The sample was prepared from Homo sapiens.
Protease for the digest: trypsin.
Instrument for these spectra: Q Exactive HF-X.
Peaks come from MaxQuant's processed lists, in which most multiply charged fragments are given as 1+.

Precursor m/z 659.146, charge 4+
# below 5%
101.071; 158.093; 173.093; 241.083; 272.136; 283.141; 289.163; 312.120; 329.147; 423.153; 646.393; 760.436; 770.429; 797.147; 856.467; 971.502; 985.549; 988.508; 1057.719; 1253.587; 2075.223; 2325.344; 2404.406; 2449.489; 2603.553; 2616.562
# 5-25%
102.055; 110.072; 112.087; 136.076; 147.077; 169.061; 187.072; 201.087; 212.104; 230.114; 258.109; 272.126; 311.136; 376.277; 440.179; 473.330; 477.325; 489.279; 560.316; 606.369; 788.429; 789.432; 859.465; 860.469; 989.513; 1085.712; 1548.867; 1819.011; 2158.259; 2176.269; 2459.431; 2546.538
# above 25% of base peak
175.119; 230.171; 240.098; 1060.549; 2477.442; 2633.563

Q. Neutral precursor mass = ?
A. 2632.555 Da, obtained as 4 × (m/z − 1.00728).

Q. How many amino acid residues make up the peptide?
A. It contains 20 residues.

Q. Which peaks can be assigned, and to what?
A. 175.119 is y1, 646.393 is y6, 760.436 is y7, 985.549 is y9, 1548.867 is y14, 2449.489 is y18, 2546.538 is y19, 272.126 is b3, 1085.712 is b6, 2075.223 is b15, 2176.269 is b16, 158.093 is y1-NH3, 2158.259 is b16-H2O, 1057.719 is a6, 2633.563 is precursor, 101.071 is immonium Q, 112.087 is immonium R-NH3, 230.171 is intact tag

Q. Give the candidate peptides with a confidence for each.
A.
  SPSK[TMT6plex]VK[TMT6plex]PPVRNPQNSTVLAR | 99%